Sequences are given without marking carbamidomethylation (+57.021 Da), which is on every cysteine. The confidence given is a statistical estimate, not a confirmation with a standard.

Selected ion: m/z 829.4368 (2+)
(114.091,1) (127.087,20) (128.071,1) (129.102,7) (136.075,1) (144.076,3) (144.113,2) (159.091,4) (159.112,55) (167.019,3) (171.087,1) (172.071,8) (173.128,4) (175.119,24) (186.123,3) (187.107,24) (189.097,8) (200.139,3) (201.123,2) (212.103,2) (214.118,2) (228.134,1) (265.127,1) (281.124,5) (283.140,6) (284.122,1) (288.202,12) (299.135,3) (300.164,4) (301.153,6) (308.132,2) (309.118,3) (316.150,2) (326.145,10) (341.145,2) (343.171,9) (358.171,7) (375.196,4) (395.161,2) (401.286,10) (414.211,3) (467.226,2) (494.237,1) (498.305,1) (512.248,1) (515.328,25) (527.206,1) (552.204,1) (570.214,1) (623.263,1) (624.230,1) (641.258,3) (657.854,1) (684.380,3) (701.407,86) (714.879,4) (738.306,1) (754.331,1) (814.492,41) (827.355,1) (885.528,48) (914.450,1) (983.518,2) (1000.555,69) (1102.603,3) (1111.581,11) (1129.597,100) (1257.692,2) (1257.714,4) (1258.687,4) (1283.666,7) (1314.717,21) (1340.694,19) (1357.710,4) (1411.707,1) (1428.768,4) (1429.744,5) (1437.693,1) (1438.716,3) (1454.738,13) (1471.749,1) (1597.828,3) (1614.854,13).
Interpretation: SVNGK(carb)EDAIWNLLR, probability 90%
Mods: carbamylation on K5
Calculated monoisotopic mass: 1656.8584 Da
Precursor mass error: +0.4 ppm
Bond coverage: 12 of 13
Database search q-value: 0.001
Neutral mass: 1656.859 Da
Explained peaks: 1129.60 [y9], 701.41 [y5], 1000.56 [y8], 159.11 [a2], 885.53 [y7], 814.49 [y6], 515.33 [y4], 175.12 [y1], 187.11 [b2], 1340.69 [y11-NH3], 1454.74 [y12-NH3], 288.20 [y2], 1111.58 [y9-H2O], 401.29 [y3], 343.17 [internal NGK(carb)], 172.07 [internal NG], 358.17 [b4], 1283.67 [y10-NH3], 283.14 [b3-H2O], 301.15 [b3], 1357.71 [y11], 159.09 [imm W], 200.14 [internal NL-CO], 186.12 [internal VN-CO], 144.08 [internal NG-CO], 414.21 [internal IWN], 684.38 [y5-NH3], 214.12 [internal VN], 341.15 [b4-NH3], 228.13 [internal NL], 1471.75 [y12], 512.25 [b5-NH3], 827.36 [b8-NH3], 498.31 [y4-NH3], 284.12 [b3-NH3]

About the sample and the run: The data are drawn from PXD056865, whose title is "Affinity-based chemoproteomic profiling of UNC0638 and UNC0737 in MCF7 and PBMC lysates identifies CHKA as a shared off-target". Source species: Homo sapiens. Affinity-based chemoproteomics was used to find protein targets of the G9a/GLP inhibitor UNC0638 and its inactive control UNC0737. A biotinylated UNC0638 analogue on streptavidin beads enriched binders from MCF7 or PBMC lysates pre-incubated with DMSO, UNC0638 or UNC0737 as competitors. enzyme=trypsin. Analysis was carried out on Q Exactive. Processing: isotope clusters collapsed and converted to charge 1; other peaks left as measured.